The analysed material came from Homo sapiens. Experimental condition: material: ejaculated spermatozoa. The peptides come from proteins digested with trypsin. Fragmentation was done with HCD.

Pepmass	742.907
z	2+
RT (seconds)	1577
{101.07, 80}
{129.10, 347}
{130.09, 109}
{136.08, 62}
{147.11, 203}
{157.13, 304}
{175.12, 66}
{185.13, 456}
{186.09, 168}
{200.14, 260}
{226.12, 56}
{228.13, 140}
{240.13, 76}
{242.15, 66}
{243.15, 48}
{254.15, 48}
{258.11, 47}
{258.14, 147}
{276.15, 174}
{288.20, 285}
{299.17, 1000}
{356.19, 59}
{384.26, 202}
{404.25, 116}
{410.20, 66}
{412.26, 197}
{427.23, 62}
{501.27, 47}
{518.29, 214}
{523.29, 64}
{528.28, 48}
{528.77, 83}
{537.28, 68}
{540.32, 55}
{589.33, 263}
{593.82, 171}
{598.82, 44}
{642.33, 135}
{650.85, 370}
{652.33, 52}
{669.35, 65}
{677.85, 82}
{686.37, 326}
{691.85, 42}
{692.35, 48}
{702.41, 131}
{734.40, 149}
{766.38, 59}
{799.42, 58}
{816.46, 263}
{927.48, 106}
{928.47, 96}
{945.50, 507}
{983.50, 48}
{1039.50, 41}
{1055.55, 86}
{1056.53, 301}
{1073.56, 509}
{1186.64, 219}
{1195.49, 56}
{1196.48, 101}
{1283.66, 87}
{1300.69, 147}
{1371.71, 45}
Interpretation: IANLQENLANKEK - almost certain, 99%
Mods: none
Calculated monoisotopic mass: 1483.7995 Da
Backbone bonds with an ion: 12 of 12
Protein match: Centrosomal protein of 135 kDa (CEP135, Q66GS9)
Observed mass: 1483.799 Da
Interpreted peaks: immonium Q at 101.07, y1-H2O at 129.10, y1-NH3 at 130.09, y1 at 147.11, a2 at 157.13, b2 at 185.13, int. AN at 186.09, int. NL-CO at 200.14, int. NL at 228.13, int. LQ at 242.15, int. NK at 243.15, int. QE at 258.11, y2-H2O at 258.14, y2 at 276.15, b3 at 299.17, int. NLQ at 356.19, a4 at 384.26, y3 at 404.25, b4 at 412.26, int. ANLQ at 427.23, y4-NH3 at 501.27, y4 at 518.29, b5-NH3 at 523.29, y9-H2O++ at 528.28, y9-NH3++ at 528.77, y9++ at 537.28, b5 at 540.32, y5 at 589.33, y10++ at 593.82, y11-NH3++ at 642.33, y11++ at 650.85, b6-NH3 at 652.33, y12-NH3++ at 677.85, y12++ at 686.37, y6 at 702.41, precursor-NH3++ at 734.40, b7-NH3 at 766.38, y7 at 816.46, y8-H2O at 927.48, y8-NH3 at 928.47, y8 at 945.50, y9-H2O at 1055.55, y9-NH3 at 1056.53, y9 at 1073.56, y10 at 1186.64, y11-NH3 at 1283.66, y11 at 1300.69